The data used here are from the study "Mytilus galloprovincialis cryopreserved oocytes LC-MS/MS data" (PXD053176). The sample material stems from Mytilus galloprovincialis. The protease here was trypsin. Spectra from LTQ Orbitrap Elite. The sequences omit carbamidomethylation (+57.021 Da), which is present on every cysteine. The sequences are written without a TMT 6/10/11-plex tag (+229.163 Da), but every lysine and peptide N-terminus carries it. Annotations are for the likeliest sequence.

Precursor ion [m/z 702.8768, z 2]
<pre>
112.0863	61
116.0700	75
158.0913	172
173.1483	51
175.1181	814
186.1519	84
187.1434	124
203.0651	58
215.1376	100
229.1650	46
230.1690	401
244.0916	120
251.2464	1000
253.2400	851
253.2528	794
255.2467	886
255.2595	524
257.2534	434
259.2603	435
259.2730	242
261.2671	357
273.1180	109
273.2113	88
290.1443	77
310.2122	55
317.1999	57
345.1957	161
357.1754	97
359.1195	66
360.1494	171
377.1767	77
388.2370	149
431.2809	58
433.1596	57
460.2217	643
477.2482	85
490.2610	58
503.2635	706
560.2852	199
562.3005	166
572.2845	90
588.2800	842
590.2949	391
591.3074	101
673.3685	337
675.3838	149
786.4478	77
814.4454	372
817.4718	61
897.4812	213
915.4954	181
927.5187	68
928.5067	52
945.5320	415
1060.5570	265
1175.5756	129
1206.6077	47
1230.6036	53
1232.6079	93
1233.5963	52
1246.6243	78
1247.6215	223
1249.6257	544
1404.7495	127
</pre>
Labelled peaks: 175.12 (y1); 290.14 (y2); 377.18 (y3); 490.26 (y4); 591.31 (y5); 817.47 (y7); 945.53 (y8); 1060.56 (y9); 345.20 (b1); 460.22 (b2); 588.28 (b3); 814.45 (b5); 915.50 (b6); 158.09 (y1-NH3); 273.12 (y2-NH3); 360.15 (y3-NH3); 927.52 (y8-H2O); 928.51 (y8-NH3); 897.48 (b6-H2O); 317.20 (a1); 560.29 (a3); 786.45 (a5); 1404.75 (parent); 357.18 (DQL internal); 112.09 (imm(R-NH3)); 230.17 (whole tag)
First choice: DDQLITISN(+0.98)R
Match confidence: firm
Other contenders: none
Formula: C56[13C]4H102N15[15N]O22
Monoisotopic mass: 1403.7459 Da
Mass error: -4.9 ppm
Bond coverage: 8 of 9
Source protein: Obscurin-RhoGEF (MGAL_10B050380, A0A8B6D3Z8)
Species: Mytilus galloprovincialis